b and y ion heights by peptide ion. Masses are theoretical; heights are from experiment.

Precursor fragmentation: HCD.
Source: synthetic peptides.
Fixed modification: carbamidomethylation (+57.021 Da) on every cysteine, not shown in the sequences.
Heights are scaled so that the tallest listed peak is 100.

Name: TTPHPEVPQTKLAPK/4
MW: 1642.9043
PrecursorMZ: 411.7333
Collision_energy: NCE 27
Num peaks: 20
147.11 6 y1
203.10 23 b2
244.17 21 y2
315.20 5 y3
403.24 32 y11+++
428.29 8 y4
441.77 25 y8++
448.93 34 y12+++
481.28 39 y13+++
491.31 12 y9++
514.96 8 y14+++
555.83 2 y10++
556.38 3 y5
604.36 100 y11++
657.43 9 y6
672.89 4 y12++
785.49 4 y7
882.54 40 y8
981.61 6 y9
1110.65 2 y10

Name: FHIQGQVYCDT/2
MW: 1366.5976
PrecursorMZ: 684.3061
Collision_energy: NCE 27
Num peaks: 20
120.07 9 y1
235.09 25 y2
285.13 15 b2
356.18 4 b6++
395.12 42 y3
398.22 18 b3
405.72 8 b7++
487.25 4 b8++
526.28 16 b4
558.19 18 y4
567.26 2 b9++
583.30 5 b5
624.78 2 b10++
657.25 3 y5
711.36 42 b6
810.43 100 b7
842.33 2 y7
973.49 66 b8
1133.52 23 b9
1248.55 6 b10

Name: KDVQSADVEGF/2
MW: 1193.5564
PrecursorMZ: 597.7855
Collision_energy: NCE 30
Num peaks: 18
166.09 100 y1
223.11 99 y2
244.13 4 b2
315.17 1 b6++
343.20 7 b3
352.15 8 y3
372.68 4 b7++
422.21 2 b8++
451.22 2 y4
471.26 9 b4
486.74 2 b9++
515.25 2 b10++
558.29 4 b5
629.33 10 b6
744.35 39 b7
843.42 34 b8
972.46 40 b9
1029.48 16 b10

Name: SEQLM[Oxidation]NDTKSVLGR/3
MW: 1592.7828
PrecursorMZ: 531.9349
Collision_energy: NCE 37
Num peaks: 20
175.12 16 y1
217.08 36 b2
232.14 22 y2
330.21 4 y6++
345.14 10 b3
345.22 33 y3
380.74 14 y7++
438.25 6 y8++
444.29 21 y4
458.22 2 b4
495.27 16 y9++
531.32 100 y5
568.79 24 y10++
625.33 15 y11++
659.42 22 y6
689.36 3 y12++
760.47 29 y7
875.49 13 y8
989.54 22 y9
1136.57 3 y10

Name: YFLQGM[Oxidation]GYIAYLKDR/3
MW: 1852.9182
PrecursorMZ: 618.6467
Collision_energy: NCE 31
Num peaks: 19
175.12 46 y1
290.15 14 y2
311.14 100 b2
347.70 6 y5++
418.24 22 y3
424.22 6 b3
439.76 7 y7++
531.32 29 y4
549.80 6 y9++
623.32 13 y10++
651.83 70 y11++
694.39 59 y5
715.86 25 y12++
765.43 94 y6
772.40 30 y13++
878.51 51 y7
1041.57 17 y8
1098.59 30 y9
1302.65 17 y11

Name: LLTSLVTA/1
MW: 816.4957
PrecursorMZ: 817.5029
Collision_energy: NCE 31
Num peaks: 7
191.10 14 y2
227.18 79 b2
328.22 39 b3
415.26 100 b4
528.34 59 b5
627.41 27 b6
728.46 12 b7

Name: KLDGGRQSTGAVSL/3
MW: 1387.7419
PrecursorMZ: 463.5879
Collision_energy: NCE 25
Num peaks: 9
132.10 30 y1
219.13 58 y2
318.20 1 y3
357.21 1 b3
500.76 3 b10++
536.28 51 b11++
585.81 100 b12++
629.33 55 b13++
1071.55 2 b11

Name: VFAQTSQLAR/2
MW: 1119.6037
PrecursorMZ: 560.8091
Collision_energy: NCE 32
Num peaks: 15
175.12 9 y1
246.16 6 y2
247.14 45 b2
318.18 10 b3
359.24 5 y3
402.22 3 y7++
446.24 2 b4
487.30 6 y4
511.27 3 y9++
574.33 24 y5
675.38 55 y6
803.44 39 y7
874.47 100 y8
875.46 22 b8
1021.54 10 y9